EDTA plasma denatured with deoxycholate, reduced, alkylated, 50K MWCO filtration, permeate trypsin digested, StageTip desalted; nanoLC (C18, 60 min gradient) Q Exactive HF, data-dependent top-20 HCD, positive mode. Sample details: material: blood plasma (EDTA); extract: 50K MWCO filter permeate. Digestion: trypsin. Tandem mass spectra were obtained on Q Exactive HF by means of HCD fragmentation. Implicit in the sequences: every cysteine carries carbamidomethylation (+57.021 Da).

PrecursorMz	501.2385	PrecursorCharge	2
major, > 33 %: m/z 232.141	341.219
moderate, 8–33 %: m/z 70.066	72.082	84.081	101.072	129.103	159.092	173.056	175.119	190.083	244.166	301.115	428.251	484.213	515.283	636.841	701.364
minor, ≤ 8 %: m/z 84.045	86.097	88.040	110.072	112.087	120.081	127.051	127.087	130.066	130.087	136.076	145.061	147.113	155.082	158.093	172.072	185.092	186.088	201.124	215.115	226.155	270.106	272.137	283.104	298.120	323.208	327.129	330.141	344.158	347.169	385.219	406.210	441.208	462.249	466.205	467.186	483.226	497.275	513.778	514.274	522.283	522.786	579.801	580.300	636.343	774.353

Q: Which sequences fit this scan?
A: DGQWSSPPK
Confidence in the match: 99%

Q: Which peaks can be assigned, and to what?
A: 70.066 imm(P) | 84.045 imm(Q-NH3) | 84.081 imm(K-NH3) | 88.040 a1 | 101.072 imm(Q) | 129.103 y1-H2O | 130.087 y1-NH3 | 145.061 a2 | 147.113 y1 | 159.092 imm(W) | 173.056 b2 | 226.155 y2-H2O | 244.166 y2 | 283.104 b3-H2O | 301.115 b3 | 323.208 y3-H2O | 341.219 y3 | 406.210 y7-H2O 2+ | 428.251 y4 | 497.275 y5-H2O | 515.283 y5 | 701.364 y6

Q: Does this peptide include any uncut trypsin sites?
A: None were missed.

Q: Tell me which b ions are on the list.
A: b2 and b3.